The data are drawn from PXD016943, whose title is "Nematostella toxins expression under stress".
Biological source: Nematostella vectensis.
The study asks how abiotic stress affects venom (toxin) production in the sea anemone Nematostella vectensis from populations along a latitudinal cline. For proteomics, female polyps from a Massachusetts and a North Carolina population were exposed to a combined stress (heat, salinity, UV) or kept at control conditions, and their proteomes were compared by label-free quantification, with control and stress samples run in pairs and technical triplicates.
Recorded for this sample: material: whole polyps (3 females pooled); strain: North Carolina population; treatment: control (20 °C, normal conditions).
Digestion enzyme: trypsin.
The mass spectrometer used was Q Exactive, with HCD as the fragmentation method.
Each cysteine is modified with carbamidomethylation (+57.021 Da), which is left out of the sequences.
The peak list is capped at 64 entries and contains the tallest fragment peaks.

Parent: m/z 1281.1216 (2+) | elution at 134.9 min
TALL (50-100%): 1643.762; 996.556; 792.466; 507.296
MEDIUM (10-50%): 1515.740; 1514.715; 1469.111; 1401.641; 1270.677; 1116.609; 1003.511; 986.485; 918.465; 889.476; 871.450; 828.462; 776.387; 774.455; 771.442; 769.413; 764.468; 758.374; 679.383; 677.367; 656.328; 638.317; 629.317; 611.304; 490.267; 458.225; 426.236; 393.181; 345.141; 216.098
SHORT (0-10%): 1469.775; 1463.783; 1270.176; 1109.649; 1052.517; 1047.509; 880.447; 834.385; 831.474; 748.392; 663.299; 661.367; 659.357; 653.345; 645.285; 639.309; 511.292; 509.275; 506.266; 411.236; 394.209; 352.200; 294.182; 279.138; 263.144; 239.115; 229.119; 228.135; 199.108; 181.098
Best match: HTLPDLPYDYDALEPTINTEIM (strong, 90%)
PTMs: none
Elemental formula: C115H173N25O39S
Error: +9.5 ppm
Taxon: Nematostella vectensis
Precursor neutral mass: 2560.229 Da
Order taken from the database: H1-T2, P4-L6, P7-D9, Y10-A12, P15-E20, I21-M22
Assignments: b2 (239.12); y2 (263.14); b3 (352.20); b6-H2O (659.36); b6 (677.37); y8 (918.47); y9 (1047.51); b9 (1052.52); b12 (1401.64); b13 (1514.72); b14 (1643.76)